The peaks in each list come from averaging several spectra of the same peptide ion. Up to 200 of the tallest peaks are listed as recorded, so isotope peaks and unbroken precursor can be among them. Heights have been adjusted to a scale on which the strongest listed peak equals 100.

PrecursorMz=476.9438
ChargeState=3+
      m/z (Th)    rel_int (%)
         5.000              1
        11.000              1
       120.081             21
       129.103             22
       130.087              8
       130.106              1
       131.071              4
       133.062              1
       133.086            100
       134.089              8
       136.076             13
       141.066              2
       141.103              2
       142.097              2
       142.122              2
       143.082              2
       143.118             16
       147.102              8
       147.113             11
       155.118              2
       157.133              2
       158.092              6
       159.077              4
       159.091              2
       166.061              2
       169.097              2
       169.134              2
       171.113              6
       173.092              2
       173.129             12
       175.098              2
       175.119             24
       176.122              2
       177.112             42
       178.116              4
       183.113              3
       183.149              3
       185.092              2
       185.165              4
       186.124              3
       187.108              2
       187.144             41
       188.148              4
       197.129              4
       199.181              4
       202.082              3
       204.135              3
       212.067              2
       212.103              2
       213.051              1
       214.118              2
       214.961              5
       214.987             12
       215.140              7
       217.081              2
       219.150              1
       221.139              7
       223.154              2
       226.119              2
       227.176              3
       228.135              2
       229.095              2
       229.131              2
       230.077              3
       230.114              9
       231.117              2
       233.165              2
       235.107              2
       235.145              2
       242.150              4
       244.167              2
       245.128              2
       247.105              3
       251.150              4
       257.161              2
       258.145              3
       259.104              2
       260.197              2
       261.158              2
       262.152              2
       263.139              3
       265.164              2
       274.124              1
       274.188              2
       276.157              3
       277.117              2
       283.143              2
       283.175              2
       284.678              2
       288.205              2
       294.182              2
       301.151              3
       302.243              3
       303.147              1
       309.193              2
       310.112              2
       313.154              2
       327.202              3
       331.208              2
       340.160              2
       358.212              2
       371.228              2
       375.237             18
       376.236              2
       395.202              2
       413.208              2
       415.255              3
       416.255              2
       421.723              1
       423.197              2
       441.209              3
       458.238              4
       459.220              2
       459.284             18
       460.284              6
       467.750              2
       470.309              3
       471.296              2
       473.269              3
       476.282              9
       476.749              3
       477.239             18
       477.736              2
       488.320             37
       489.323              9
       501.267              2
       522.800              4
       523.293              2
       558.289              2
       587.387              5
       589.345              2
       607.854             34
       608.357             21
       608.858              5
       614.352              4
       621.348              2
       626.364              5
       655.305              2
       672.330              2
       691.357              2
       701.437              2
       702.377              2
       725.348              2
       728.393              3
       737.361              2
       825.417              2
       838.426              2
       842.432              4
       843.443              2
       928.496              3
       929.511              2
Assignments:
ion	m/z
b3-18^2	141.103
a2	143.118
y1-17	158.092
b2	171.113
y1	175.119
y1 iso1	176.122
y2-17	257.161
y2	274.188
int(NVL)	327.202
y3-17	358.212
y3	375.237
y3 iso1	376.236
b8-17^2	413.208
b8^2	421.723
y4-18	470.309
y4-17	471.296
a5	473.269
y4	488.320
y4 iso1	489.323
b5	501.267
y5	587.387
b6	614.352
y11-17^2	621.348
y6	701.437
b7	728.393
b8-17	825.417
b8	842.432
b8 iso1	843.443
Top hit: GLKN[+0.9840]SLNNVLTVR 95%; GLKNSLN[+0.9840]NVLTVR 5%
Localization is not certain.
Modifications: deamidation on N4
Chemical formula: C61H109N19O20
Share of listed intensity explained: 20%
Protein's organism: Escherichia coli
Stretches of unproven order: G1-L2, K3-S5

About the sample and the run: Species: Escherichia coli. For these spectra the fragmentation method was HCD.